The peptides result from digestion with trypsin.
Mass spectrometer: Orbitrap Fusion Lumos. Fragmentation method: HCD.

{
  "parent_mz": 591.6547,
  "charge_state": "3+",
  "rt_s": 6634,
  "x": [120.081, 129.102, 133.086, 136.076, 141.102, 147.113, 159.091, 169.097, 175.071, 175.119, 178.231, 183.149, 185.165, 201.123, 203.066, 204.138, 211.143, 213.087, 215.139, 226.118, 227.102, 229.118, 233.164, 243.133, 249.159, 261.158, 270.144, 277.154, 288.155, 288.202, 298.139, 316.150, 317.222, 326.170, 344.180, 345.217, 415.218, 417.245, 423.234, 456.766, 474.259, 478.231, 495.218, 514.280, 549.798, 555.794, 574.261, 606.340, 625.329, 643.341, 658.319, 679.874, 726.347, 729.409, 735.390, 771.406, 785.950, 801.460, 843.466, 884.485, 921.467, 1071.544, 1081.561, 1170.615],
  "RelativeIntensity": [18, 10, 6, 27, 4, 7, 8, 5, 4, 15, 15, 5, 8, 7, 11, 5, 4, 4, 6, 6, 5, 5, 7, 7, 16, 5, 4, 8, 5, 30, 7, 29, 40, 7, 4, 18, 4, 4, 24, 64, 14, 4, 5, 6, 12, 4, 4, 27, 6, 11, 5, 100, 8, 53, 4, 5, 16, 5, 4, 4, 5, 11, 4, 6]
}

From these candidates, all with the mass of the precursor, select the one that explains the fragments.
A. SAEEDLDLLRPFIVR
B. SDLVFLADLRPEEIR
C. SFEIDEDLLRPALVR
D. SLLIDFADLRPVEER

Option B. b and y ions matched to peaks: 2 for A, 15 for B, 3 for C and 4 for D.

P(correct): 99%
Labelled peaks:
  175.119 y1
  288.202 y2
  417.245 y3
  643.341 y5
  456.766 y7^2
  514.280 y8^2
  549.798 y9^2
  606.340 y10^2
  679.874 y11^2
  729.409 y12^2
  785.950 y13^2
  843.466 y14^2
  203.066 b2
  316.150 b3
  415.218 b4
  625.329 y5-H2O
  1081.561 y9-NH3
  298.139 b3-H2O
  175.071 a2
  288.155 a3
  201.123 int(DL-CO)
  215.139 int(EI-CO)
  227.102 int(PE)
  229.118 int(DL)
  233.164 int(FL-CO)
  243.133 int(EI)
  261.158 int(FL)
  120.081 imm F